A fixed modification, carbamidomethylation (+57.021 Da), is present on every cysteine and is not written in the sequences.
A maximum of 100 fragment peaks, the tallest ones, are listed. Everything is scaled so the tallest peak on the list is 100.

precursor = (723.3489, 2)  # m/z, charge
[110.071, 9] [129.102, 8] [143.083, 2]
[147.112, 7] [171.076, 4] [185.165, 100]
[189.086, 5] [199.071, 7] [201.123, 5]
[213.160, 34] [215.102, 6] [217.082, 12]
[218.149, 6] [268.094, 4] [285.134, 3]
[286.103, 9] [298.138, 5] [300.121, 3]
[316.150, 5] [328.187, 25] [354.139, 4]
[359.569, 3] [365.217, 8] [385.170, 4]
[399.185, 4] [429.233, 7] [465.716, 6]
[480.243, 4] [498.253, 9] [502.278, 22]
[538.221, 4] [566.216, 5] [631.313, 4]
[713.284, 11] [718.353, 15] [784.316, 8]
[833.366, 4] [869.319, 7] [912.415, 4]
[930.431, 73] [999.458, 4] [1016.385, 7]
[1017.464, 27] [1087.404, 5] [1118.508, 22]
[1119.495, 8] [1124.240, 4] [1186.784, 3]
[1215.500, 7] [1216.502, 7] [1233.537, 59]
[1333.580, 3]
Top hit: LVDTSPDSEHFAK
How sure: almost certain, 99%
Calculated monoisotopic mass: 1444.6834 Da
Mass error: -0.1 ppm
Explained intensity: 85%
Cleavages seen: 11 of 12
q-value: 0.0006
From protein: Glycerol kinase (glpK, E6MJW5)
Ion assignments:
* 110.071 = H immonium
* 129.102 = y1-H2O
* 147.112 = y1
* 171.076 = int(TS-H2O)
* 185.165 = a2
* 189.086 = int(TS)
* 199.071 = int(DT-H2O)
* 201.123 = y2-NH3
* 213.160 = b2
* 215.102 = int(VD)
* 217.082 = int(DT)
* 218.149 = y2
* 285.134 = int(HF)
* 298.138 = int(VDT-H2O)
* 316.150 = int(VDT)
* 328.187 = b3
* 354.139 = int(SEH)
* 365.217 = y3
* 429.233 = b4
* 465.716 = y8^2+
* 498.253 = b5-H2O
* 502.278 = y4
* 566.216 = int(PDSEH)
* 631.313 = y5
* 713.284 = int(PDSEHF)
* 718.353 = y6
* 833.366 = y7
* 912.415 = y8-H2O
* 930.431 = y8
* 999.458 = y9-H2O
* 1017.464 = y9
* 1118.508 = y10
* 1216.502 = y11-NH3
* 1233.537 = y11

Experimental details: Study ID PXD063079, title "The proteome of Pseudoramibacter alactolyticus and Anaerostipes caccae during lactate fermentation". The study's record names Anaerostipes caccae and Pseudoramibacter alactolyticus. Conditions of this sample: material: cells; time: mid-exponential phase. Proteolysis: trypsin. Spectra were recorded on Q Exactive using HCD fragmentation.